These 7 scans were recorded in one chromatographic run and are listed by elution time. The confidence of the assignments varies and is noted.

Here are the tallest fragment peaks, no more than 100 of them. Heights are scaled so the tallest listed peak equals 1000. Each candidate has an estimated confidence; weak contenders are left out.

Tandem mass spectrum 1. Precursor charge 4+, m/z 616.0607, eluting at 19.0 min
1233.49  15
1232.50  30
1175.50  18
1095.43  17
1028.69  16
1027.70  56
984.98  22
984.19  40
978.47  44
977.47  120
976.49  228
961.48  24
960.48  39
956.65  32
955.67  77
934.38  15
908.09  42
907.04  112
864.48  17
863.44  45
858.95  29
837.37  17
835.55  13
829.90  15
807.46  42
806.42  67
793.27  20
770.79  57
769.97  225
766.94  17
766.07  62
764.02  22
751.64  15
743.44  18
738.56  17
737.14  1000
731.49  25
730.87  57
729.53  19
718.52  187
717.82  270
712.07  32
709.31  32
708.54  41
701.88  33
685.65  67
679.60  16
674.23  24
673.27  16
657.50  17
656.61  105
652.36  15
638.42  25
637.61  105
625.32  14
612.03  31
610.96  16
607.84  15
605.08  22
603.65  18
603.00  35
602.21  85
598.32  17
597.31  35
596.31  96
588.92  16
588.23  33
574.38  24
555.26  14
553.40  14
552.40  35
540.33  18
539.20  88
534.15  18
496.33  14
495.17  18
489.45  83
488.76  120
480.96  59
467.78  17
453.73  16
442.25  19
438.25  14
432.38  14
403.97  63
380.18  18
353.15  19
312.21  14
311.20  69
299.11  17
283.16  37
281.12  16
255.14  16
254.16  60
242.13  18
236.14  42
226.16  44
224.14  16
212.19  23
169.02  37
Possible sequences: no reliable match

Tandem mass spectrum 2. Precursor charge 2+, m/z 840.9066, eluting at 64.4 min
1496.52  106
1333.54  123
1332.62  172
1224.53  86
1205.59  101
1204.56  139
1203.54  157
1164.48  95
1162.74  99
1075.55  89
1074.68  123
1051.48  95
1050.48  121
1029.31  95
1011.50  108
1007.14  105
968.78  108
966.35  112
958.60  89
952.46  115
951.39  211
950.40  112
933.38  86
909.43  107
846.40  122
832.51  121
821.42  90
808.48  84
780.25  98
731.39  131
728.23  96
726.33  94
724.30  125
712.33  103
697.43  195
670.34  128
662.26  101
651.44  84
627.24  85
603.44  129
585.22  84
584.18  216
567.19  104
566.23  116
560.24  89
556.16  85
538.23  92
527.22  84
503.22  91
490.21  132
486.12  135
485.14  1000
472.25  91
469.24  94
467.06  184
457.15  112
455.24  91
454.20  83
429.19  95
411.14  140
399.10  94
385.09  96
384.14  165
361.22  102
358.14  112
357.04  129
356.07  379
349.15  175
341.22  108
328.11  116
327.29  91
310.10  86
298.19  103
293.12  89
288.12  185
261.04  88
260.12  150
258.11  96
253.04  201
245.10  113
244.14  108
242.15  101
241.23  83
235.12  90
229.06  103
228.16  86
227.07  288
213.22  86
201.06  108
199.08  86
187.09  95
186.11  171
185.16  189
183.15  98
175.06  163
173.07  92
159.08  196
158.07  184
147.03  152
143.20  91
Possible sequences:
#1 NAYEES(fo)LDQLETLK, tentative
Peaks accounted for:
| m/z | ion |
|---|---|
| 158.07 | a2 |
| 349.15 | b3 |
| 1332.62 | y11 |
| 1203.54 | y10 |
| 147.03 | y1 |
| 260.12 | y2 |
| 1204.56 | y10 M+1 |
| 490.21 | y4 |
| 731.39 | y6 |
| 603.44 | y5 |
| 1333.54 | y11 M+1 |
| 846.40 | y7 |
| 950.40 | b8 |
| 361.22 | y3 |
| 242.15 | y2-18 |
| 472.25 | y4-18 |

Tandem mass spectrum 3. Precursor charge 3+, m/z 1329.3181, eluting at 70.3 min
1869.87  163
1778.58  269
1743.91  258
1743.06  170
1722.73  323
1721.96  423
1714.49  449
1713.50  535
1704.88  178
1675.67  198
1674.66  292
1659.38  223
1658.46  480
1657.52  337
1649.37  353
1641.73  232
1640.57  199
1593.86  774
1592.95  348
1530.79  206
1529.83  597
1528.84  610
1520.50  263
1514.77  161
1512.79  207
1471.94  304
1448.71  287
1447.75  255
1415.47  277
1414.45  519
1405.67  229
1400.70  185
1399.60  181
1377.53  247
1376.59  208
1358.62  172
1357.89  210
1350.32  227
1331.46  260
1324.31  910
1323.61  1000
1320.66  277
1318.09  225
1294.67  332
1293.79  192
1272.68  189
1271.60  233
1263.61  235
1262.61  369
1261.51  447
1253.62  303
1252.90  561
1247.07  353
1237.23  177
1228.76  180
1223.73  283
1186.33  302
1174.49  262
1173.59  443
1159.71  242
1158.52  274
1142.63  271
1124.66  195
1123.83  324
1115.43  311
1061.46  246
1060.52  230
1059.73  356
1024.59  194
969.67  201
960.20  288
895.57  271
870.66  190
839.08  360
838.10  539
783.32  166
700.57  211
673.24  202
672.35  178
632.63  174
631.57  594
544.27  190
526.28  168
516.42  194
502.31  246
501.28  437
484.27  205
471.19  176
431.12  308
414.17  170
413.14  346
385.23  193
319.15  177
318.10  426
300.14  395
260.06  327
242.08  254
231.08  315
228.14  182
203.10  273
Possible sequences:
#1 MVSLLQEKNDLQLQVQAEQ(deam)DNLADAEERC(cam)DQLIK, tentative
#2 MVSLLQEKNDLQLQVQAEQDN(deam)LADAEERC(cam)DQLIK, doubtful
#3 MVSLLQEKNDLQLQVQ(deam)AEQDNLADAEERC(cam)DQLIK, doubtful
Positional isomers that this scan does not fully resolve.
Peaks accounted for (best match):
| m/z | ion |
|---|---|
| 1323.61 | precursor-18^3+ |
| 631.57 | y10^2+ |
| 1252.90 | y32^3+ |
| 838.10 | y14^2+ |
| 1414.45 | y24^2+ |
| 1261.51 | y10 |
| 1173.59 | y20^2+ |
| 501.28 | y4 |
| 318.10 | b3 |
| 1721.96 | y29^2+ |
| 300.14 | b3-18 |
| 1262.61 | y10 M+1 |
| 1059.73 | y18^2+ |
| 413.14 | b4-18 |
| 1657.52 | y28^2+ |
| 260.06 | y2 |
| 1123.83 | y19^2+ |
| 231.08 | b2 |
| 431.12 | b4 |
| 1471.94 | y25^2+ |
| 1253.62 | b11-18 |
| 1674.66 | y14 |
| 960.20 | y16^2+ |
| 1448.71 | y12 M+1 |
| 1223.73 | y31^3+ |
| 1158.52 | b10 |
| 203.10 | a2 |
| 895.57 | y15^2+ |
| 1778.58 | y30^2+ |
| 1447.75 | y12 |
| 1061.46 | y8 |
| 1159.71 | b10 M+1 |
| 1271.60 | b11 |
| 1405.67 | y24-18^2+ |
| 700.57 | b12^2+ |
| 1376.59 | y11 |
| 1512.79 | b13 |
| 484.27 | y4-17 |
| 1675.67 | y14 M+1 |
| 1024.59 | y17^2+ |
| 870.66 | b15^2+ |
| 544.27 | b5 |
| 1272.68 | b11 M+1 |
| 1400.70 | b12 M+1 |
| 1399.60 | b12 |
| 1228.76 | y21-18^2+ |
| 672.35 | b6 |
| 1358.62 | y11-18 or y23^2+ |
| 526.28 | b5-18 |
| 783.32 | b7-18 |

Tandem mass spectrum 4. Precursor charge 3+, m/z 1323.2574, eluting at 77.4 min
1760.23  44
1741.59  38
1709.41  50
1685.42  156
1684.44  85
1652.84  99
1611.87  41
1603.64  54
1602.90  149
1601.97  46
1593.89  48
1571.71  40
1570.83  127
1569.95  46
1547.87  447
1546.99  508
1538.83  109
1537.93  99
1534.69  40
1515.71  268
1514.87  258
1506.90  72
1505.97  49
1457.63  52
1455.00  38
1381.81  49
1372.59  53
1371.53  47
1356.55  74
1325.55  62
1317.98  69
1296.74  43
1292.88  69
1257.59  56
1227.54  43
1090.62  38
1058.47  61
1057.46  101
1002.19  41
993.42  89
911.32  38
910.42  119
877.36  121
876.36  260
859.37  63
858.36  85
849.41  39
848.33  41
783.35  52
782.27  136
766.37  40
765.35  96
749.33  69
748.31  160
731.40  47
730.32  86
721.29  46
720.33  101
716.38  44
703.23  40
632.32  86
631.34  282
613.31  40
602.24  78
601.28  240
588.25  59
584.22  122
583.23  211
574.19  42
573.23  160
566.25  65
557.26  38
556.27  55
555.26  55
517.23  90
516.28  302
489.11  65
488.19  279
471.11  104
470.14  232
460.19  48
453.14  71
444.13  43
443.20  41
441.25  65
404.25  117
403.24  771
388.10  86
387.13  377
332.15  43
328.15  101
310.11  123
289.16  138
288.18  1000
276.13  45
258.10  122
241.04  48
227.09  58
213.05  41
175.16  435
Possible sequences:
#1 C(cam)PETLFQPSFIGMESAGIHETTYNSIM(ox)KC(triox)DIDIR, fairly confident
Peaks accounted for:
| m/z | ion |
|---|---|
| 288.18 | y2 |
| 403.24 | y3 |
| 1546.99 | y27^2+ |
| 175.16 | y1 |
| 387.13 | b3 |
| 516.28 | y4 |
| 631.34 | y5 |
| 488.19 | b4 |
| 876.36 | b7 |
| 601.28 | b5 |
| 470.14 | b4-18 |
| 583.23 | b5-18 |
| 748.31 | b6 |
| 573.23 | a5 |
| 782.27 | y6 |
| 258.10 | b2 |
| 877.36 | b7 M+1 |
| 910.42 | y7 |
| 404.25 | y3 M+1 |
| 1057.46 | y8 |
| 720.33 | a6 |
| 1537.93 | y27-18^2+ |
| 765.35 | y6-17 |
| 517.23 | y4 M+1 |
| 388.10 | b3 M+1 |
| 730.32 | b6-18 |
| 632.32 | y5 M+1 |
| 1684.44 | y29^2+ |
| 858.36 | b7-18 |
| 602.24 | b5 M+1 |
| 749.33 | b6 M+1 |
| 489.11 | b4 M+1 |
| 1257.59 | y10 |
| 783.35 | y6 M+1 |
| 1593.89 | b28^2+ |
| 460.19 | a4 |
| 731.40 | b6-18 M+1 |
| 1371.53 | y11 |
| 766.37 | y6-17 M+1 |
| 1534.69 | y12 |
| 613.31 | y5-18 |
| 911.32 | y7 M+1 |

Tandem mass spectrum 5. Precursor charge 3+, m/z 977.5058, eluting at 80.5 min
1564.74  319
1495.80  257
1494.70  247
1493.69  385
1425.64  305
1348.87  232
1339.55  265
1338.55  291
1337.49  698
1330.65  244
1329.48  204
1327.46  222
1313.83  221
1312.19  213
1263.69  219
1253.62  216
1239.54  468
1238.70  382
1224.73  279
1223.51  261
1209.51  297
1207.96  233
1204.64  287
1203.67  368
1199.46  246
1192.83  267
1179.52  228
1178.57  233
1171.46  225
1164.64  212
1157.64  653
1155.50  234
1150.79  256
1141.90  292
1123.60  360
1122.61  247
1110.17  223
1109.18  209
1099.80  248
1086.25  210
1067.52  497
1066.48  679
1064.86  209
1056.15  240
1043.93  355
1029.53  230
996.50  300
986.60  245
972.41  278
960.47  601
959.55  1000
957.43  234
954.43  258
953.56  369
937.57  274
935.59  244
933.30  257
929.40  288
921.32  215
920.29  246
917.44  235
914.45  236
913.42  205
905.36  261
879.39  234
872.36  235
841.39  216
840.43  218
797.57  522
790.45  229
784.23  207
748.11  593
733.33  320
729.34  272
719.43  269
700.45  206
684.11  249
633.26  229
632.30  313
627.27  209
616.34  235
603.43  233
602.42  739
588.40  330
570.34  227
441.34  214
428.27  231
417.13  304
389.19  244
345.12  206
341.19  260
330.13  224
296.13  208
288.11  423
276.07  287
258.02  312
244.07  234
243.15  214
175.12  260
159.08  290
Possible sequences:
#1 GK(fo)AEAHFALIHYAGVVDYNITGWLEK, doubtful
#2 (fo)-GKAEAHFALIHYAGVVDYNITGWLEK, doubtful
Positional isomers that this scan does not fully resolve.
Peaks accounted for (best match):
| m/z | ion |
|---|---|
| 602.42 | b11^2+ |
| 1337.49 | y11 |
| 1066.48 | b10 |
| 960.47 | y8 |
| 748.11 | b14^2+ |
| 797.57 | b15^2+ |
| 1067.52 | b10 M+1 |
| 288.11 | y4^2+ |
| 1493.69 | y13 |
| 1238.70 | y10 |
| 953.56 | b9 |
| 1203.67 | b11 |
| 1123.60 | y9 |
| 733.33 | y6 |
| 1564.74 | y14 |
| 632.30 | y5 |
| 1338.55 | y11 M+1 |
| 159.08 | W immonium |
| 1204.64 | b11 M+1 |
| 276.07 | y2 |
| 719.43 | b13^2+ |
| 1223.51 | y21^2+ |
| 954.43 | b9 M+1 |
| 684.11 | b12^2+ |
| 1099.80 | b20^2+ |
| 389.19 | y3 |
| 1178.57 | b22^2+ |
| 840.43 | b8 |
| 243.15 | b5^2+ |

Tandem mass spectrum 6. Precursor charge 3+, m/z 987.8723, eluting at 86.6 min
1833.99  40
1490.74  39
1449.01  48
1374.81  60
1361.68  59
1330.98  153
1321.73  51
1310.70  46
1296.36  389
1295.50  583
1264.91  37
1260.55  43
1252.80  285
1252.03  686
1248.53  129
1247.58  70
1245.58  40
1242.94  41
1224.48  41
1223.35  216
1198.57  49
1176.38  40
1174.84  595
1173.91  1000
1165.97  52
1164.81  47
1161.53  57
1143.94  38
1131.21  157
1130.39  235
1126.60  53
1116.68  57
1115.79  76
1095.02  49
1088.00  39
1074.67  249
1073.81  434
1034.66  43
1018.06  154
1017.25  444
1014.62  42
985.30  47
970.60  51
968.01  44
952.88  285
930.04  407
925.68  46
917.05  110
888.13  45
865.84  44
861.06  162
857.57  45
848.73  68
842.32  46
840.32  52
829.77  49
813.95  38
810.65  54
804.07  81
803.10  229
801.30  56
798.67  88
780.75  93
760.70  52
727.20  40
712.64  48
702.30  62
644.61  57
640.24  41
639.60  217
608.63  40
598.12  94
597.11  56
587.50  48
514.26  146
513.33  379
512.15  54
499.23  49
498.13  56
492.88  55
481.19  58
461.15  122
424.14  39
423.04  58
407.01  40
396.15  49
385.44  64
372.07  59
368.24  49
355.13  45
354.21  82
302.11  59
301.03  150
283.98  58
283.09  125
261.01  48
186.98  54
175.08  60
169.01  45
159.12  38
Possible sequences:
#1 EGNASGVSLLEALDTILPPTRPTDKPLR with an M+1 precursor, fairly confident
Peaks accounted for:
| m/z | ion |
|---|---|
| 1173.91 | y21^2+ |
| 1252.03 | y23^2+ |
| 1295.50 | y24^2+ |
| 1017.25 | y18^2+ |
| 1073.81 | y19^2+ |
| 513.33 | y4 |
| 952.88 | y17^2+ |
| 1130.39 | y20^2+ |
| 803.10 | y14^2+ |
| 639.60 | y11^2+ |
| 1223.35 | y22^2+ |
| 1330.98 | y25^2+ |
| 301.03 | b3 |
| 514.26 | y4 M+1 |
| 283.09 | b3-18 |
| 917.05 | y16^2+ |
| 598.12 | b7-17 |
| 354.21 | b4-18 |
| 385.44 | y3 |
| 702.30 | b8 |
| 175.08 | y1 |
| 372.07 | b4 |
| 498.13 | b6-18 |
| 186.98 | b2 |
| 368.24 | y3-17 |
| 169.01 | b2-18 |
| 159.12 | a2 |

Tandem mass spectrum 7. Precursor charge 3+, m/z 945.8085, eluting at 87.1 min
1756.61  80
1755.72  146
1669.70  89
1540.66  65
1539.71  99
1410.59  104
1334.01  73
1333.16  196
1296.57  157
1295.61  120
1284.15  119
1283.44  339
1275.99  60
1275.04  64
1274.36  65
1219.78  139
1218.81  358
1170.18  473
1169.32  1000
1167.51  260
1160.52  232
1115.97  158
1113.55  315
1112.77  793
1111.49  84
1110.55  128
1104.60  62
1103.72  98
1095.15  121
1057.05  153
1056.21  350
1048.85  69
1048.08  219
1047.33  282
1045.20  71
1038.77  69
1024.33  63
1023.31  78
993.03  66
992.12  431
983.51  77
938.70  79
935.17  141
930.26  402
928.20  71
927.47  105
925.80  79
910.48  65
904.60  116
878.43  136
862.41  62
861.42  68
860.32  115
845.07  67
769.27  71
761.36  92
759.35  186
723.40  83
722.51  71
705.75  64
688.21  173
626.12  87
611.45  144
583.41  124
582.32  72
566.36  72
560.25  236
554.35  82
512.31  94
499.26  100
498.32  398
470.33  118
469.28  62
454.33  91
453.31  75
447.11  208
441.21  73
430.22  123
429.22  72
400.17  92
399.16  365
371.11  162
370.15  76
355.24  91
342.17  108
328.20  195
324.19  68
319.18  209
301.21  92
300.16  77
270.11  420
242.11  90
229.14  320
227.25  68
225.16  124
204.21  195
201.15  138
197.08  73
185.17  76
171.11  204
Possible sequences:
#1 GLVEVIIQ(deam)NLSEEDKGSYTAQLQDGK, tentative
#2 GLVEVIIQN(deam)LSEEDKGSYTAQLQDGK, doubtful
#3 GLVEVIIQNLSEEDKGSYTAQLQDGK with an M+1 precursor, doubtful
Peaks accounted for (best match):
| m/z | ion |
|---|---|
| 1169.32 | y21^2+ |
| 1112.77 | y20^2+ |
| 992.12 | y18^2+ |
| 270.11 | b3 |
| 498.32 | b5 |
| 399.16 | b4 |
| 1218.81 | y22^2+ |
| 1056.21 | y19^2+ |
| 1283.44 | y23^2+ |
| 1167.51 | y11 |
| 560.25 | y5 |
| 1160.52 | y21-18^2+ |
| 319.18 | y3 |
| 447.11 | y4 |
| 171.11 | b2 |
| 1333.16 | y24^2+ |
| 204.21 | y2 |
| 759.35 | y7 |
| 688.21 | y6 |
| 1296.57 | b12 |
| 1755.72 | y16 |
| 611.45 | b6 |
| 935.17 | y17^2+ |
| 878.43 | y16^2+ |
| 1110.55 | y10 |
| 1295.61 | y12 |
| 860.32 | y8 |
| 1410.59 | y13 |
| 499.26 | b5 M+1 |
| 1539.71 | y14 |
| 512.31 | y9^2+ |
| 761.36 | y14-18^2+ |
| 400.17 | b4 M+1 |
| 242.11 | a3 |
| 1111.49 | y10 M+1 |
| 1756.61 | y16 M+1 |
| 429.22 | y4-18 |
| 861.42 | y8 M+1 |
| 705.75 | y13^2+ |

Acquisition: This sample is of Homo sapiens origin. Cryosections lysed in SDS buffer with sonication, reduced (TCEP), alkylated (IAA), S-Trap trypsin digestion; nano-LC C18 120 min gradient, DIA acquisition on Orbitrap with iRT standards; MaxQuant library-based LFQ. Recorded for this sample: material: skeletal muscle biopsy; clinical group: healthy (no neuromuscular disorder); extract: whole tissue protein lysate, tryptic digest. Proteins were proteolysed with trypsin. Spectra from Orbitrap Fusion Lumos, fragmentation method HCD. Fragment masses are of low resolution, good to about 0.5 m/z.